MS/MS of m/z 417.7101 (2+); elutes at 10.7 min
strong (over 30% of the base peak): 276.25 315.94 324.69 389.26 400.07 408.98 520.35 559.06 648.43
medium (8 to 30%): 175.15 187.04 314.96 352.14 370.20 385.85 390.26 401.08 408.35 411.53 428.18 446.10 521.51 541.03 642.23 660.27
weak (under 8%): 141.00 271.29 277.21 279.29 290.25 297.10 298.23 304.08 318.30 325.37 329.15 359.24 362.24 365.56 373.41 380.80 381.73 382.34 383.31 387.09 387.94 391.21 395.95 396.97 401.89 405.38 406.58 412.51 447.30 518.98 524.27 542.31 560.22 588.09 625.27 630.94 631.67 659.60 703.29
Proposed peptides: {"ADQMITR": 0.99}
PTMs: none
Formula: C33H59N11O12S
Monoisotopic mass: 833.4065 Da
Intensity explained: 63%
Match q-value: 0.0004
Protein: ABC transporter substrate-binding protein (CPZ25_008150, A0A4P9C9G0)
Order not fixed by the main ion series: A1-D2
Peak identities: 175.15 is y1, 187.04 is b2, 276.25 is y2, 297.10 is b3-H2O, 314.96 is b3, 324.69 is y5++, 389.26 is y3, 390.26 is y3 13C, 408.98 is precursor-H2O++, 428.18 is b4-H2O, 446.10 is b4, 520.35 is y4, 521.51 is y4 13C, 542.31 is b5-NH3, 559.06 is b5, 560.22 is b5 13C, 642.23 is b6-H2O, 648.43 is y5, 660.27 is b6

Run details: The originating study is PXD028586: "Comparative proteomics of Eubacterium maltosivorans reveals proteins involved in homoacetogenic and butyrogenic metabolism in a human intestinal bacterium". Origin (species): Eubacterium maltosivorans. For digestion, trypsin was used. For these measurements the instrument was LTQ Orbitrap and fragmentation was done by CID. Low-resolution MS/MS; allow 0.5 m/z on fragment masses.